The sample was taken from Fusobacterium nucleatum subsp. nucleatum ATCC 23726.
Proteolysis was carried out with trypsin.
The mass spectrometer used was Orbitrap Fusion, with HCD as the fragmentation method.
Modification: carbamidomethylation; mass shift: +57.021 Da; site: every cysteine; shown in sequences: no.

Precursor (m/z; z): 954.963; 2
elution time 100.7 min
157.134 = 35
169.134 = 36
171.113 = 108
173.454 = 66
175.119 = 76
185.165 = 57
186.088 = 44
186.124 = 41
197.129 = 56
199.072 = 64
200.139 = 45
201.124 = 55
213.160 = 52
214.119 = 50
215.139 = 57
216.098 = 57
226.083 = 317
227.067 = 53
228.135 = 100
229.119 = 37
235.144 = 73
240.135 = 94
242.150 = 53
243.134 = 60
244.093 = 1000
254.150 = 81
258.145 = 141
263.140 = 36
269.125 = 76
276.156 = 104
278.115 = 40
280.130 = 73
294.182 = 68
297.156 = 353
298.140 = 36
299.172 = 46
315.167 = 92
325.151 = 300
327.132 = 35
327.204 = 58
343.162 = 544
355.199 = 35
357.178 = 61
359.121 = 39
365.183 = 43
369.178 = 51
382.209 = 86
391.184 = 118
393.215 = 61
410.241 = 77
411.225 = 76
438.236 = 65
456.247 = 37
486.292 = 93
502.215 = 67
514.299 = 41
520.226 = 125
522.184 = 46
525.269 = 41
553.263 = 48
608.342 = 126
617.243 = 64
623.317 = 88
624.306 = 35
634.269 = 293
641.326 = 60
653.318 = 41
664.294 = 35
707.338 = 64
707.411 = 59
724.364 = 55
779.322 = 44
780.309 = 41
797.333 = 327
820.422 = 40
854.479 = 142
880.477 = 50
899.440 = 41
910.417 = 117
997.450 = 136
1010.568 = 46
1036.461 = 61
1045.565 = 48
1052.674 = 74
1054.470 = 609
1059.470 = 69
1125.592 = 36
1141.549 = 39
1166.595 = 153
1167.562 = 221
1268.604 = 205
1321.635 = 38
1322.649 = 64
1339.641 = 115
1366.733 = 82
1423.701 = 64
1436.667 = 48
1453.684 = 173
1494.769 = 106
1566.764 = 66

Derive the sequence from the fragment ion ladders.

The neutral mass of the precursor (m/z 954.963, 2+) is 1907.911 Da.

With water plus a proton (19.018) as the starting point, the y ladder from the C-terminus reads:
y2 276.156: +257.138 = a gap consistent with E + K, or R + T
y3 391.184: +115.028 = D
y4 520.226: +129.042 = E
y5 634.269: +114.043 = N
y6 797.333: +163.064 = Y
y7 910.417: +113.084 = L/I
y8 997.450: +87.033 = S
y9 1054.470: +57.020 = G
y10 1167.562: +113.092 = L/I
y11 1268.604: +101.042 = T
y12 1339.641: +71.037 = A
y13 1453.684: +114.043 = N
y14 1566.764: +113.080 = L/I
Intact peptide (MH+) less the final y ion: 342.15 = a gap of unknown composition

The b series is read from the N-terminus and starts from a proton (1.007):
b2 244.093: +243.086 = a gap consistent with D + Q, or E + N, or G + W
b3 343.162: +99.069 = V
b4 456.247: +113.085 = L/I
b6 641.326: +185.079 = a gap consistent with A + N, or G + Q

Sequence with mass gaps: [243.086 Da]VLNATLGSLYNED[257.138 Da]. I and L are not distinguished.

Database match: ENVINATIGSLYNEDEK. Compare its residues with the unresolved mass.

243.086 = EN (calculated 243.086)
257.138 = EK (calculated 257.138)
Total: 1907.911 Da calculated, 1907.911 Da from the precursor.

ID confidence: 99%
Peak assignments: 276.156: y2, 391.184: y3, 520.226: y4, 634.269: y5, 797.333: y6, 910.417: y7, 997.450: y8, 1054.470: y9, 1167.562: y10, 1268.604: y11, 1339.641: y12, 1453.684: y13, 1566.764: y14, 244.093: b2, 343.162: b3, 456.247: b4, 641.326: b6, 258.145: y2-H2O, 502.215: y4-H2O, 617.243: y5-NH3, 779.322: y6-H2O, 780.309: y6-NH3, 1036.461: y9-H2O, 1321.635: y12-H2O, 1436.667: y13-NH3, 226.083: b2-H2O, 227.067: b2-NH3, 325.151: b3-H2O, 438.236: b4-H2O, 553.263: b5-NH3, 623.317: b6-H2O, 624.306: b6-NH3, 724.364: b7-H2O, 216.098: a2, 315.167: a3, 171.113: internal IG, 185.165: internal VI-CO, 186.088: internal NA, 186.124: internal NV-CO, 197.129: internal TI-H2O, 200.139: internal IN-CO, 201.124: internal SL, 213.160: internal VI, 214.119: internal NV, 215.139: internal TI, 228.135: internal IN, 278.115: internal YN, 299.172: internal INA, 327.204: internal NVI, 359.121: internal NED, 522.184: internal YNED